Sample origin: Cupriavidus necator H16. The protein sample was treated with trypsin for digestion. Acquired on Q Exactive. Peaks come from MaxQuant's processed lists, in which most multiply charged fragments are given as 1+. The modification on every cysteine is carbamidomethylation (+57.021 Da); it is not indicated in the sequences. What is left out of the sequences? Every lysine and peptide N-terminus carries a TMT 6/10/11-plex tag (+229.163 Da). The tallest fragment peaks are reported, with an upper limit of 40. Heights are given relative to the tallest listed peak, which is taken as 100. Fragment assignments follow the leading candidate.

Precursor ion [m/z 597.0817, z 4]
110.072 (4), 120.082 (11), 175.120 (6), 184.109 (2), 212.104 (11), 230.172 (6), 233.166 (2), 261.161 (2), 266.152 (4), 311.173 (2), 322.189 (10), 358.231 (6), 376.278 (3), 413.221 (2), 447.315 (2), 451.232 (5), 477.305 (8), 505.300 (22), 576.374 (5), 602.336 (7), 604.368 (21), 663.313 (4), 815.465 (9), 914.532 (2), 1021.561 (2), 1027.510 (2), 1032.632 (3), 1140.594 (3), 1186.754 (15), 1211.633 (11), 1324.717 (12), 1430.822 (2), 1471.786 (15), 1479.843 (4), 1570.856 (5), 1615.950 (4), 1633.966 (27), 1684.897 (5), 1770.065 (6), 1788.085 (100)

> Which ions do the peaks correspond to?
y1 at 175.120; y2 at 322.189; y3 at 451.232; y5 at 663.313; y8 at 1027.510; y9 at 1140.594; y10 at 1211.633; y11 at 1324.717; y12 at 1471.786; y13 at 1570.856; y14 at 1684.897; b2 at 358.231; b3 at 505.300; b4 at 604.368; b6 at 815.465; b7 at 914.532; a3 at 477.305; a4 at 576.374; int. PN-CO at 184.109; int. PN at 212.104; int. FL-CO at 233.166; int. FL at 261.161; int. VPN at 311.173; H immonium at 110.072; F immonium at 120.082; whole tag at 230.172

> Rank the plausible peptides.
AGFVPNVFLALAHRPDEFR
P(correct): 99%